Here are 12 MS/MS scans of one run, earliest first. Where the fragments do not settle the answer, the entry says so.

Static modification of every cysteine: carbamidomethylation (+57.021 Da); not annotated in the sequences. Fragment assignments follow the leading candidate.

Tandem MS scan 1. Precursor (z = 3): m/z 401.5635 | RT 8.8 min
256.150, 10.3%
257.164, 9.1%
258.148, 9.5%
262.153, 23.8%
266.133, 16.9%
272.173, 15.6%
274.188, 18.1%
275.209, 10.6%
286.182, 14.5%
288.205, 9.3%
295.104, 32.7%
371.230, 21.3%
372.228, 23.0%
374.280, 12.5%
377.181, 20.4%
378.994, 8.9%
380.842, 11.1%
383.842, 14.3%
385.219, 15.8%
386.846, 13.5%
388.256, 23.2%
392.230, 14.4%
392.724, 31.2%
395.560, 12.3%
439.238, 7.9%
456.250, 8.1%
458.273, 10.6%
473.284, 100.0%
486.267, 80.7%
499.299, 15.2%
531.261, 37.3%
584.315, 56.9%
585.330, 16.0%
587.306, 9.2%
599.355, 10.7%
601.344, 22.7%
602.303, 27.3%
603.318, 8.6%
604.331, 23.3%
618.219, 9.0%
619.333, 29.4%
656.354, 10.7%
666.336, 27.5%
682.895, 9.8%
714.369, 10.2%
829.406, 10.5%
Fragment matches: none made
Assignment: unknown

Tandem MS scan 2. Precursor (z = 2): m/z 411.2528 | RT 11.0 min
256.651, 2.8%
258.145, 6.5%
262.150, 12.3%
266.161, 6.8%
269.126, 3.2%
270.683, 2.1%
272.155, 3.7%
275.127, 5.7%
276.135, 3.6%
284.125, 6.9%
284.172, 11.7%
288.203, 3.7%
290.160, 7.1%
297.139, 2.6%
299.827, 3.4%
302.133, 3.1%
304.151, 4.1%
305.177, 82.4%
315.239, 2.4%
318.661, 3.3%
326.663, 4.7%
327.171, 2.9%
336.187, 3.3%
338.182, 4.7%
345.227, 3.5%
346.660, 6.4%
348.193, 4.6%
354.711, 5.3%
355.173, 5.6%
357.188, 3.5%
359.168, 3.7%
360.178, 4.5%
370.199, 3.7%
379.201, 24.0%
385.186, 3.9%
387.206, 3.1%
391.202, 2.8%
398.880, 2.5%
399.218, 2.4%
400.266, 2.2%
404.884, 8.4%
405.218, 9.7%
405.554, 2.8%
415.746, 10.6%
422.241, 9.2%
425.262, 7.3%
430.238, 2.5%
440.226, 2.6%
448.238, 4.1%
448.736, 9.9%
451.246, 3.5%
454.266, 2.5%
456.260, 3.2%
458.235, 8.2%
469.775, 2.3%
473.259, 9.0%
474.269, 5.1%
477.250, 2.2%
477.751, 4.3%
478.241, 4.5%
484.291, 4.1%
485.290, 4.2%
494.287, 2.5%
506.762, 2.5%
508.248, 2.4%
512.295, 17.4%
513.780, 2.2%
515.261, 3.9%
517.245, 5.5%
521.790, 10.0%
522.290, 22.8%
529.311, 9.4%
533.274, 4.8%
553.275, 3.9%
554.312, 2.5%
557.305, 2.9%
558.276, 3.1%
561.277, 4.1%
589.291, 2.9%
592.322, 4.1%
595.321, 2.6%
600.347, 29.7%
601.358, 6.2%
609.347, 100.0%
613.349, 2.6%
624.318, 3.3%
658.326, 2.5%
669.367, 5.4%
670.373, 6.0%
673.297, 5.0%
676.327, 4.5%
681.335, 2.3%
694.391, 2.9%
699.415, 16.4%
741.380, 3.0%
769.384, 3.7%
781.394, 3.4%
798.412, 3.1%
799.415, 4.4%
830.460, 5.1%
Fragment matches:
y5	609.347
y5²⁺	305.177
y4	512.295
y3	425.262
y6²⁺	354.711
internal-SHL	338.182
y5-NH3	592.322
y2	288.203
y4²⁺	256.651
y4-H2O	494.287
Assignment: IVPSHLR
Assignment confidence: medium

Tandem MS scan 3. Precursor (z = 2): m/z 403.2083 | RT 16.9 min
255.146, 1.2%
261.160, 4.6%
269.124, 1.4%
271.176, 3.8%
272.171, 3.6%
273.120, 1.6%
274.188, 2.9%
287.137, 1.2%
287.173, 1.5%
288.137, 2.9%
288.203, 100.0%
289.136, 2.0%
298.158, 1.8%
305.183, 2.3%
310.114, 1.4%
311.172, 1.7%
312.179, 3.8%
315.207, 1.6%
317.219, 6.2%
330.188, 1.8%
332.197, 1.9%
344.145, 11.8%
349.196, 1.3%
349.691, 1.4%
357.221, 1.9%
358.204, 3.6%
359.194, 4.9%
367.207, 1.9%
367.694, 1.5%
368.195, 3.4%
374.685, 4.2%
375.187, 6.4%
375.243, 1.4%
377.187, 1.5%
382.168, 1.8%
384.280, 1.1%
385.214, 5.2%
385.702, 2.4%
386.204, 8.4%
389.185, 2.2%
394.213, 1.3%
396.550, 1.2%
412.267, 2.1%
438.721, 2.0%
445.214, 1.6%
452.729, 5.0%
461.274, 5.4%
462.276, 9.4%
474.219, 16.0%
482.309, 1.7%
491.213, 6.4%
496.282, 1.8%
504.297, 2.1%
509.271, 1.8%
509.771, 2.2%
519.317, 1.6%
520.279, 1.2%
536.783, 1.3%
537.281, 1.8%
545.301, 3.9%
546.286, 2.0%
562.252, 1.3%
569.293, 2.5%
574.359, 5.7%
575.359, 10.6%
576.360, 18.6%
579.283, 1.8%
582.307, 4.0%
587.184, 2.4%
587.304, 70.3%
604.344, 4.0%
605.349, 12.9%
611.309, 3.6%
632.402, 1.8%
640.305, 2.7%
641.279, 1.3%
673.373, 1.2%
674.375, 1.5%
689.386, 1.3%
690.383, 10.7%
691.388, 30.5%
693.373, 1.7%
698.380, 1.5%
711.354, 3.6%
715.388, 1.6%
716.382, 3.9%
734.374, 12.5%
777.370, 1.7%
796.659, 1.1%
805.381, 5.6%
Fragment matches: none made
Assignment: unknown

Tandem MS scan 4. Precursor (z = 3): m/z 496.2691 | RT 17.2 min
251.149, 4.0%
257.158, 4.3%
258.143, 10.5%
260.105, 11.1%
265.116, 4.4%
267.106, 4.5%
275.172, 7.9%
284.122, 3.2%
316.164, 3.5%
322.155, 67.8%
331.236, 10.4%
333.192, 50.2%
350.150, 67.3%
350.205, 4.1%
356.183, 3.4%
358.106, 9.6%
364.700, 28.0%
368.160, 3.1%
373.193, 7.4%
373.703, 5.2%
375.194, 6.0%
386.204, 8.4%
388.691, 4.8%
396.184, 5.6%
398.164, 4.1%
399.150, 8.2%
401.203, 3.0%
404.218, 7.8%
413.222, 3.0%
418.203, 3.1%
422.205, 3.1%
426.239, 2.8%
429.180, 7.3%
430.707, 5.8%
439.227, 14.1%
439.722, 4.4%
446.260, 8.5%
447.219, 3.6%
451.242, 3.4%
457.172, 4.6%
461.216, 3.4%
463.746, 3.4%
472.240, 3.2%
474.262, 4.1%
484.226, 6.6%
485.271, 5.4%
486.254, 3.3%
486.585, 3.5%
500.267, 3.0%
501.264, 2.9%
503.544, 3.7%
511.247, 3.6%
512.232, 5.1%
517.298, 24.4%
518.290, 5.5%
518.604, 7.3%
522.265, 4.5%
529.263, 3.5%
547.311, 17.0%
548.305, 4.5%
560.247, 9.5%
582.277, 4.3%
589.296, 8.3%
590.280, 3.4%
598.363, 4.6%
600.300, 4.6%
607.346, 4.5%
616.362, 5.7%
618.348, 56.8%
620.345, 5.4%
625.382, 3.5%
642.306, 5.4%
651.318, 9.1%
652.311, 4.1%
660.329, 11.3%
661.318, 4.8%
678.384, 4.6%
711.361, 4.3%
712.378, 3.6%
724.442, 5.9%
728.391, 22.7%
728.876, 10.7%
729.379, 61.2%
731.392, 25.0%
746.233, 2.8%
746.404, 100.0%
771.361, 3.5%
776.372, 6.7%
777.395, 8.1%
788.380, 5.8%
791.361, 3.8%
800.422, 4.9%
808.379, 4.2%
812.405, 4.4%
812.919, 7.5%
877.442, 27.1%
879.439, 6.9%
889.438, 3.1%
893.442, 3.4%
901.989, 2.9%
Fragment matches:
y6-NH3²⁺	322.155
y6	660.329
y5	589.296
y3	375.194
y7	788.380
y6-H2O	642.306
b4	485.271
b5	598.363
y4	474.262
b6²⁺	350.205
y7-NH3	771.361
y8	889.438
Assignment: TRLNLTQADVAER
Assignment confidence: very low

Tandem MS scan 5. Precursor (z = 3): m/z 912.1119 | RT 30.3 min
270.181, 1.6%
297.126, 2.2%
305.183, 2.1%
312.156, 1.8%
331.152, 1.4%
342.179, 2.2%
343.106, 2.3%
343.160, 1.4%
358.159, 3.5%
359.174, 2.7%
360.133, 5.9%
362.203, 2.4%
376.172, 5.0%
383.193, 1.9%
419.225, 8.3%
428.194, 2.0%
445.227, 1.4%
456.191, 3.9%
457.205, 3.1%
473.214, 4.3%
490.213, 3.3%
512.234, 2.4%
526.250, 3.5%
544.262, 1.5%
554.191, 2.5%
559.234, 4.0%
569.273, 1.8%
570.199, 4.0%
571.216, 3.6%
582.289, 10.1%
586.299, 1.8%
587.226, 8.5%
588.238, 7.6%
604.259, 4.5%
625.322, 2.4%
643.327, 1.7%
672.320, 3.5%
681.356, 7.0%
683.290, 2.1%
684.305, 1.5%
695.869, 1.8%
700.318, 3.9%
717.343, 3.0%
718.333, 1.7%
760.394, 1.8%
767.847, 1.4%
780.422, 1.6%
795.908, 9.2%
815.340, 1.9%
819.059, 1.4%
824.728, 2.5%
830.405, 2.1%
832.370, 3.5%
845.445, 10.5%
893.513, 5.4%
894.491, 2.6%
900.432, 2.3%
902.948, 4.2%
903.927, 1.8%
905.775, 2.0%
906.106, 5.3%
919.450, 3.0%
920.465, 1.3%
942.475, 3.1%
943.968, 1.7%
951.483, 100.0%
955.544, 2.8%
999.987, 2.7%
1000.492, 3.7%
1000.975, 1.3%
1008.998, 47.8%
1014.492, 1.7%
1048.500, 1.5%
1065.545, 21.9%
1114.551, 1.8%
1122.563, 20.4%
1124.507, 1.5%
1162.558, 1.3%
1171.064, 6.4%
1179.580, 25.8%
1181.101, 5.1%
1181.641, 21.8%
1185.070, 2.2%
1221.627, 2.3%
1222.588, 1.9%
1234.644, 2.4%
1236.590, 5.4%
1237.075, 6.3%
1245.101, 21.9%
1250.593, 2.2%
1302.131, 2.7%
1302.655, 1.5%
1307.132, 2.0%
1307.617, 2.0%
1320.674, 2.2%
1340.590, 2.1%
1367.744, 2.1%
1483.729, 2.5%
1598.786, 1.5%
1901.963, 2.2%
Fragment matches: none made
Assignment: not identified

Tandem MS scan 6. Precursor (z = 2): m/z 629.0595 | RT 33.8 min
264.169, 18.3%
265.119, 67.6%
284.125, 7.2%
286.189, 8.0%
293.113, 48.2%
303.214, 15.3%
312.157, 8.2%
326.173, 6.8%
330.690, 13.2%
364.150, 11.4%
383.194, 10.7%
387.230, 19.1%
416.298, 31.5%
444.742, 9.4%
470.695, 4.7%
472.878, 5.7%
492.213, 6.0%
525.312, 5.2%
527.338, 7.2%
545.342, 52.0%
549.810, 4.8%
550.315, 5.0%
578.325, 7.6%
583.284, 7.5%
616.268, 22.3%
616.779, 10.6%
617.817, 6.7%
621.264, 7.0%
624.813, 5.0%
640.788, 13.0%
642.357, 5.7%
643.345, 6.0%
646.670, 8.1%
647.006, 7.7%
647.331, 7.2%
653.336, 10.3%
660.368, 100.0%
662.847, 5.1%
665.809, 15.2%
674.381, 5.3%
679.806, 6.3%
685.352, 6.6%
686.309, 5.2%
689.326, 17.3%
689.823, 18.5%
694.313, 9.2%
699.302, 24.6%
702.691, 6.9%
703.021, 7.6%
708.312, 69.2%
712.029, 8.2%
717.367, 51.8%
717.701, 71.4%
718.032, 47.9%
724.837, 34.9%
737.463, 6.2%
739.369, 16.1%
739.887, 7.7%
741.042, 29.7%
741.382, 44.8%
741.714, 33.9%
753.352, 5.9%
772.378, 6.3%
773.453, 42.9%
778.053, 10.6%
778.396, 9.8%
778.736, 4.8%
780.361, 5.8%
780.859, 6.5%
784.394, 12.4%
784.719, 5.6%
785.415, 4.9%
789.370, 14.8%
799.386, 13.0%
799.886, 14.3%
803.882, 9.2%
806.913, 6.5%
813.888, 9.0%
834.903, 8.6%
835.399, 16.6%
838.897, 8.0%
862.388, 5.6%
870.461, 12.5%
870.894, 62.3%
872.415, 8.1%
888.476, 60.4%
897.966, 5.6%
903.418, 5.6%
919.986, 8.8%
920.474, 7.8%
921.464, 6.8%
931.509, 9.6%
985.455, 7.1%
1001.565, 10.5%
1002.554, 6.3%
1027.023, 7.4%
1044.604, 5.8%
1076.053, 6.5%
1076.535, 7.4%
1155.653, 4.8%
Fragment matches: none made
Assignment: no peptide assigned

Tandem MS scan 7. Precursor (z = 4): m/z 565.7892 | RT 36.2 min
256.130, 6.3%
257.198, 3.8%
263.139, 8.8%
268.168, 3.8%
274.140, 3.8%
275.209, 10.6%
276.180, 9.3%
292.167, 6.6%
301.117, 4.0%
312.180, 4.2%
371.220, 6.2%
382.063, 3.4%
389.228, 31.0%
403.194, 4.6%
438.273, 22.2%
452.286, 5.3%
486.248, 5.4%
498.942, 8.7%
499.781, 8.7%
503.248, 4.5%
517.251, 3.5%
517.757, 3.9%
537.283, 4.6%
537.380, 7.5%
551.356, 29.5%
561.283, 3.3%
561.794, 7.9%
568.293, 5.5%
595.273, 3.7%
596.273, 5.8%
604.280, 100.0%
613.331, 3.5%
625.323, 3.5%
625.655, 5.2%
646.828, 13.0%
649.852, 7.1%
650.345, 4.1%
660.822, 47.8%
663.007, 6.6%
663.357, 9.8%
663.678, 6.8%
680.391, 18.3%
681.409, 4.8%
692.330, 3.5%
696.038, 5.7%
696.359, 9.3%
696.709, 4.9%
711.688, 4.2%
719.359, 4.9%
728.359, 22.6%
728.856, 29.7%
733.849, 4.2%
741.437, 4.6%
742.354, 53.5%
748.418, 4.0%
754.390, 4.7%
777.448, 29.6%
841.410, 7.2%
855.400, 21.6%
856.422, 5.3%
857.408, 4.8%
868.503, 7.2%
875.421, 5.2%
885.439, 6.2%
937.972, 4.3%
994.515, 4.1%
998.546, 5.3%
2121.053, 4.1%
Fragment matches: none made
Assignment: no reliable match

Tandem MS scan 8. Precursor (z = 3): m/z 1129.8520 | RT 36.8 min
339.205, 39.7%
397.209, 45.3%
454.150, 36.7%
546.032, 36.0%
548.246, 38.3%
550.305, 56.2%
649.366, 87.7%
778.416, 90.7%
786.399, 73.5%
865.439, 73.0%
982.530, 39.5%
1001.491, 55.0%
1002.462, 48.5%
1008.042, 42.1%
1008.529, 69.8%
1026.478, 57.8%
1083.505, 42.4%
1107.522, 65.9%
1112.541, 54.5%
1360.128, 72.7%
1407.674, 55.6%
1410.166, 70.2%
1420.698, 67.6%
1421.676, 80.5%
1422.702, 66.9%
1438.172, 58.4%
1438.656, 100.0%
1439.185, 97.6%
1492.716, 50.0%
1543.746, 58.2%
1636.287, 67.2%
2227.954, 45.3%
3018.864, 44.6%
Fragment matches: none made
Assignment: no peptide assigned

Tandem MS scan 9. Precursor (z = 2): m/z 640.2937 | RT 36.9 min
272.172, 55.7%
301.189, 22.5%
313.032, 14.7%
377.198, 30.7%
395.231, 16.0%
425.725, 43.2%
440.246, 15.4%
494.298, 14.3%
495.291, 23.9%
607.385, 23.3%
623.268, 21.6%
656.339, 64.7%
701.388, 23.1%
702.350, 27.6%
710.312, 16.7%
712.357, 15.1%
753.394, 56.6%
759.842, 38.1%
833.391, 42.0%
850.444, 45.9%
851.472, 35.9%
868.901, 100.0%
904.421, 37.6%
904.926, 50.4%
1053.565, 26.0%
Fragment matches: none made
Assignment: unidentified

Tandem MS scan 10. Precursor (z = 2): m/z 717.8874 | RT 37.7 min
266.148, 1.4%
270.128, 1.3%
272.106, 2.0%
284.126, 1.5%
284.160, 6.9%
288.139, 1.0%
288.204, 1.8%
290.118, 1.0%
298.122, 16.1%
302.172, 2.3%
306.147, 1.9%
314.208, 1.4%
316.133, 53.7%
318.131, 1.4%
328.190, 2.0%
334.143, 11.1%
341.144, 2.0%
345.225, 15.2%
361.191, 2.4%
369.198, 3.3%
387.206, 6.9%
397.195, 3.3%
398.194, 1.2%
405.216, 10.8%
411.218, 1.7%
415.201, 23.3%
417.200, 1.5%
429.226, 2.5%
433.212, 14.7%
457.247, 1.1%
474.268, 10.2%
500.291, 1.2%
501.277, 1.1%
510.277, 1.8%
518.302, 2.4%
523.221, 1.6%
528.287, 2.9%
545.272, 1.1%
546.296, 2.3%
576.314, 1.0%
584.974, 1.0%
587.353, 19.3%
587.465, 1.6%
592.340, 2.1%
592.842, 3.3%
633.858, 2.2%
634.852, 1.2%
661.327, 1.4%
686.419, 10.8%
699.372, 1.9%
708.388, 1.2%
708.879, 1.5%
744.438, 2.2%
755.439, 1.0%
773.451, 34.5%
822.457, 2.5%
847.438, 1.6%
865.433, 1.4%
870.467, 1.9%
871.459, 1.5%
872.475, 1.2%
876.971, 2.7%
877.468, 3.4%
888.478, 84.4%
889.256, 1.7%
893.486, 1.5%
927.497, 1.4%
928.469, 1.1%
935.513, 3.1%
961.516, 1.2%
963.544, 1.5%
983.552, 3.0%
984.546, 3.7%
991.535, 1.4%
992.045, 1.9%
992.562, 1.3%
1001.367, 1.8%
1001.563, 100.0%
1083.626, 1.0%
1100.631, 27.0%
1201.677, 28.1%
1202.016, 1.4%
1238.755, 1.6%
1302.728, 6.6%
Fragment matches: none made
Assignment: unassigned
Part of the spectrum fits: MTTVIDSVLEGLR/2 at m/z 717.39, with y2 288.204, b3 334.143, y3 345.225, b4 433.212, y4 474.268, b5 546.296, y5 587.353, b6 661.327, y6 686.419, y7 773.451, y8 888.478, y9 1001.563, y10 1100.631, y11 1201.677, y12 1302.728

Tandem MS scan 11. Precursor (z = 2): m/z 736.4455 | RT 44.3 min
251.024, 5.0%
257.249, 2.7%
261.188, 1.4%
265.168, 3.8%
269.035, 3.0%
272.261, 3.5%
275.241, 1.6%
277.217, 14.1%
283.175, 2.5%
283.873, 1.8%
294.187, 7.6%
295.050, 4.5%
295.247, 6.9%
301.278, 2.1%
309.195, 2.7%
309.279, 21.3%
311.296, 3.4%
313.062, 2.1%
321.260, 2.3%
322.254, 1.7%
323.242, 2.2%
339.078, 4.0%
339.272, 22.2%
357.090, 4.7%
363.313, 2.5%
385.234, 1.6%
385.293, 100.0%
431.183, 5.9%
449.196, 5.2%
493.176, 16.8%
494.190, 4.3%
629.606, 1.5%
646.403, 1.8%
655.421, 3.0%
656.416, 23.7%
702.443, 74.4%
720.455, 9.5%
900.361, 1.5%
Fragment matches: none made
Assignment: not identified

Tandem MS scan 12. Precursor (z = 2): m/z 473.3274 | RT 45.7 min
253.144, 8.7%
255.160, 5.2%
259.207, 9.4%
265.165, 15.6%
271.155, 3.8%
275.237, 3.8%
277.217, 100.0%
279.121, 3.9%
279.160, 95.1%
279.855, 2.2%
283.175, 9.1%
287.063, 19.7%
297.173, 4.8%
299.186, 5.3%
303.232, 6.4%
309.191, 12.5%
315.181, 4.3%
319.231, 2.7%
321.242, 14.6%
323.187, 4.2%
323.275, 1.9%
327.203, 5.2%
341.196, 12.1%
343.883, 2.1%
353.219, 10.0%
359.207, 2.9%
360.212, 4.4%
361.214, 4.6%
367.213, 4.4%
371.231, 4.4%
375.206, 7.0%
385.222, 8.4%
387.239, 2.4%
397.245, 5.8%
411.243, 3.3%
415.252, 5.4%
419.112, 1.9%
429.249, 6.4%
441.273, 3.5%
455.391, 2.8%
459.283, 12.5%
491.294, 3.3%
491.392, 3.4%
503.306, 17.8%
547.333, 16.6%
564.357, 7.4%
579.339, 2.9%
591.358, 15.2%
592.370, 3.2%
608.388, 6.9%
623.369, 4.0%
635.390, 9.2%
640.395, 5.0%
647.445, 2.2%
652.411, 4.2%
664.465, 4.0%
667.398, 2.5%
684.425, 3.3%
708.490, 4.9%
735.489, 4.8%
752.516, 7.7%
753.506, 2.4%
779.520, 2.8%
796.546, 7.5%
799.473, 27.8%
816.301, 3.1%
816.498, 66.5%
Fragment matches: none made
Assignment: unidentified

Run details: Biological source: Myxococcus xanthus DK 1622. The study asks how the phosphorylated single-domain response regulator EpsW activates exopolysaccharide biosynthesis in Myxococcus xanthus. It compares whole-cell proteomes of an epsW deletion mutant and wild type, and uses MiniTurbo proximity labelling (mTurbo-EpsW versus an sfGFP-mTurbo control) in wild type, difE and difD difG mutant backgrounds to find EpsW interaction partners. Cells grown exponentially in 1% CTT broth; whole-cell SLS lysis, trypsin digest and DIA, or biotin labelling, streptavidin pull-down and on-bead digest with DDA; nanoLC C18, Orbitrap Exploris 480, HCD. The sample: strain: DK1622 background; material: cells. Proteins were digested with trypsin. MS2 spectra: HCD, acquired on Orbitrap Exploris 480.